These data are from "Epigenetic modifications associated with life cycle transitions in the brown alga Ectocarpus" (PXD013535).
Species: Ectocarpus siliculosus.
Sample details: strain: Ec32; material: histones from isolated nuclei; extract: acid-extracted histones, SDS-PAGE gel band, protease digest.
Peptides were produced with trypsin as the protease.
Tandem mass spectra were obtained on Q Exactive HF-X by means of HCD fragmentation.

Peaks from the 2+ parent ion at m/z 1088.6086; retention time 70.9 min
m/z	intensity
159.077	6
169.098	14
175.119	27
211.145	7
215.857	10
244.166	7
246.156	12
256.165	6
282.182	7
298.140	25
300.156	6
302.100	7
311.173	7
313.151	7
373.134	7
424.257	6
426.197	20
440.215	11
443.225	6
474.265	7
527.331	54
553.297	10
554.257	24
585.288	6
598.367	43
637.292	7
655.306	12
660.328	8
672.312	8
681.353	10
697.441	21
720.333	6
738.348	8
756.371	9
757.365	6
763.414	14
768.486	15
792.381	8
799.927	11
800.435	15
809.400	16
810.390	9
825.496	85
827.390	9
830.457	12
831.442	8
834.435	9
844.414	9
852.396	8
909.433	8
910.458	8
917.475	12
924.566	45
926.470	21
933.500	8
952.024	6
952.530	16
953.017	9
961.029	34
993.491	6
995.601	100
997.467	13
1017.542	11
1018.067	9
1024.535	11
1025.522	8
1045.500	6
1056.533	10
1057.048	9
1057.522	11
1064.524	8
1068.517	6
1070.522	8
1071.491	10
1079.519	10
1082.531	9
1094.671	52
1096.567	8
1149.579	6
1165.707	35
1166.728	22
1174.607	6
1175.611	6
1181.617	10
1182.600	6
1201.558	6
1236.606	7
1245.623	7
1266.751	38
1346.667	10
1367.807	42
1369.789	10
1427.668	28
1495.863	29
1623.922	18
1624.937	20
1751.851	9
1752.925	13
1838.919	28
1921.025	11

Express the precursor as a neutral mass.
Evaluating 2 × (m/z − 1.00728) gives 2175.203 Da.

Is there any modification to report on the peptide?
Negative.

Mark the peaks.
* 169.098 = int(PA)
* 175.119 = y1
* 211.145 = int(LP)
* 246.156 = y2
* 256.165 = b3
* 282.182 = int(ALP)
* 298.140 = int(PAE)
* 424.257 = b5
* 426.197 = int(PAEQ)
* 527.331 = y5
* 553.297 = b6
* 554.257 = int(PAEQQ)
* 598.367 = y6
* 655.306 = int(PAEQQT)
* 681.353 = b7
* 697.441 = y7
* 792.381 = b8-NH3
* 825.496 = y9
* 910.458 = b9
* 924.566 = y10
* 952.024 = y20-H2O++
* 961.029 = y20++
* 993.491 = b10-H2O
* 995.601 = y11
* 1064.524 = b11-H2O
* 1094.671 = y12
* 1165.707 = y13
* 1181.617 = b12
* 1266.751 = y14
* 1367.807 = y15
* 1495.863 = y16
* 1623.922 = y17
* 1624.937 = y17 13C
* 1921.025 = y20

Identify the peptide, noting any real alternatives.
- AALPAEQQTTAVAVGAVAPAIAR | almost certain, 99%

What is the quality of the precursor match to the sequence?
Taking 1088.6079 as the calculated m/z, the error equals +0.7 ppm.

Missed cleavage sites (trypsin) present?
It has none.

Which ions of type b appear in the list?
b3, b5, b6, b7, b9 and b12.

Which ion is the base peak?
The peak at m/z 995.601 is the ion y11, which here means the last 11 residues (AVGAVAPAIAR), charge 1+.